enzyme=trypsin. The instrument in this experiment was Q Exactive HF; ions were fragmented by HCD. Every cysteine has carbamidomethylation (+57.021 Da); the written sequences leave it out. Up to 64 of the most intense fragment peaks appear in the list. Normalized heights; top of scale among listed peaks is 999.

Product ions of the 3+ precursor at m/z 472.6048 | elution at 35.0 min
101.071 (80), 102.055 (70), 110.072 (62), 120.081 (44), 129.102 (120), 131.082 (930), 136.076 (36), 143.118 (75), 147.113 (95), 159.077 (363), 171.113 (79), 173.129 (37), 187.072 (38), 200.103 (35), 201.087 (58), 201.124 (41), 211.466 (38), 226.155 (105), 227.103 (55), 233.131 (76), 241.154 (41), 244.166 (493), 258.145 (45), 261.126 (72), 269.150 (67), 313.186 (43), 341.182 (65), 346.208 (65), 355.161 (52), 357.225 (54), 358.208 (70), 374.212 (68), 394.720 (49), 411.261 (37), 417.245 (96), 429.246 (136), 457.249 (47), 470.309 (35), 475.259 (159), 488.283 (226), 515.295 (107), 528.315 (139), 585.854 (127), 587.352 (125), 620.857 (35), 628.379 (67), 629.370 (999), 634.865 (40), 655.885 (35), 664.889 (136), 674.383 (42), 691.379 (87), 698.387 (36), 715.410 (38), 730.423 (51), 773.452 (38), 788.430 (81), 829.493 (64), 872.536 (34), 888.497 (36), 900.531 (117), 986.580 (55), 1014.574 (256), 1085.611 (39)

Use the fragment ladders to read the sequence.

Neutral mass 1414.793 Da (precursor m/z 472.6048, 3+).

y-ion ladder, read starting at the C-terminus, from H2O plus a proton (19.018):
y1 147.113: +128.095 = K
y2 244.166: +97.053 = P
y3 358.208: +114.042 = N
y4 429.246: +71.038 = A
y5 528.315: +99.069 = V
y6 691.379: +163.064 = Y
y7 788.430: +97.051 = P
Last y -> MH+ (whole peptide): 627.37 = residues not identified by this step

The b ladder begins at 1.007 (a proton) and is read from the N-terminus:
b2 159.077: +158.070 = a gap that fits A + S, or G + T (order open)
b ion 515.295: +356.218 = residues not identified by this step
b ion 628.379: +113.084 = L/I
b ion 888.497: +260.118 = a gap that fits L/I + M(+15.99), or P + Y (order open)

That gives [158.070 Da][356.218 Da]LPYVANPK; these steps do not settle the rest. I and L are not distinguished.

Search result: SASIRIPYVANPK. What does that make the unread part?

Gap 158.070 -> SA (158.069)
Gap 356.218 -> SIR (356.217)
The peptide's calculated mass is 1414.793 Da.

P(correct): 0.99
Interpreted peaks: 147.11 y1+ | 244.17 y2+ | 358.21 y3+ | 429.25 y4+ | 528.32 y5+ | 691.38 y6+ | 788.43 y7+ | 394.72 y7++ | 585.85 y10++ | 629.37 y11++ | 664.89 y12++ | 159.08 b2+ | 515.30 b5+ | 628.38 b6+ | 888.50 b8+ | 129.10 y1-H2O+ | 226.16 y2-H2O+ | 620.86 y11-NH3++ | 655.89 y12-H2O++ | 341.18 b4-H2O+ | 131.08 a2+ | 143.12 int(VA-CO) | 171.11 int(VA) | 173.13 int(SI-CO) | 201.12 int(SI) | 357.23 int(SIR) | 470.31 int(SIRI) | 136.08 imm(Y)
Apparently also in the isolation window: M[+15.9949]ILTPEQVAAAQK/3 at m/z 472.59, with 261.13 b2+ | 346.21 y3+ | 374.21 b3+ | 417.25 y4+ | 475.26 b4+ | 488.28 y5+ | 587.35 y6+ | 715.41 y7+